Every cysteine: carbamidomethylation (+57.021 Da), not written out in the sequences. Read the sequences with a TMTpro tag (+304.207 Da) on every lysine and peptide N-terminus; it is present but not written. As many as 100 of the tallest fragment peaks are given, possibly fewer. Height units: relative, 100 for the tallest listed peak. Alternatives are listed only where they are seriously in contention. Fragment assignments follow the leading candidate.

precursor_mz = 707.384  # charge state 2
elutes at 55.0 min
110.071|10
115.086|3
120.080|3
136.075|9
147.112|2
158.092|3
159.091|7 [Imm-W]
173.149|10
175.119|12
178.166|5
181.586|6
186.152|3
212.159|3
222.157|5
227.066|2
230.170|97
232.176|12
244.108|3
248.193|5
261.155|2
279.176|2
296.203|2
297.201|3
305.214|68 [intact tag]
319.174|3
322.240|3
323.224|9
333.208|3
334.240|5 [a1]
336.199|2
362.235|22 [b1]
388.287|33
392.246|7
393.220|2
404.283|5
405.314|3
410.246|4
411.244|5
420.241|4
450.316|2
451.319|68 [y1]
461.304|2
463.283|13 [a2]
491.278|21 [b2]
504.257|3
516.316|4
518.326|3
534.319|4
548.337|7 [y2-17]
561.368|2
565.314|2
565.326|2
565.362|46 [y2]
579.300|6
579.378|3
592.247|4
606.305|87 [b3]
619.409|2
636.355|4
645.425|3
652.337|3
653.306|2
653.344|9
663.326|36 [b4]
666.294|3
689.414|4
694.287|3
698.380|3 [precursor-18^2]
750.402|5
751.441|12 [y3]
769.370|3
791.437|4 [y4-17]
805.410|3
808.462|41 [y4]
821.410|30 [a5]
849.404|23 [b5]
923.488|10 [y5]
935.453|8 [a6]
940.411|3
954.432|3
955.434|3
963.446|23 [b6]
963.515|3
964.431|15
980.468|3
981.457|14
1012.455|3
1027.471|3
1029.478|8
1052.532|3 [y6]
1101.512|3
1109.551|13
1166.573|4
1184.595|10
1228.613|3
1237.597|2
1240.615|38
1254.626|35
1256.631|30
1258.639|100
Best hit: GEDGWNK - 99%
Modified residues: only the fixed ones; Molecular formula: C50[13C]14H98N12[15N]4O19; Monoisotopic mass: 1412.7545 Da; Organism: Mus musculus; Neutral mass: 1412.753 Da; Order taken from the database: none

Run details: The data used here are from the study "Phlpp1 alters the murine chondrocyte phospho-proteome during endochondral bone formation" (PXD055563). The sample analysed here came from Mus musculus. Sample conditions: material: chondrocytes; extract: total protein (unenriched); fraction: 11. The peptides come from proteins digested with trypsin. Measured on Orbitrap Fusion Lumos.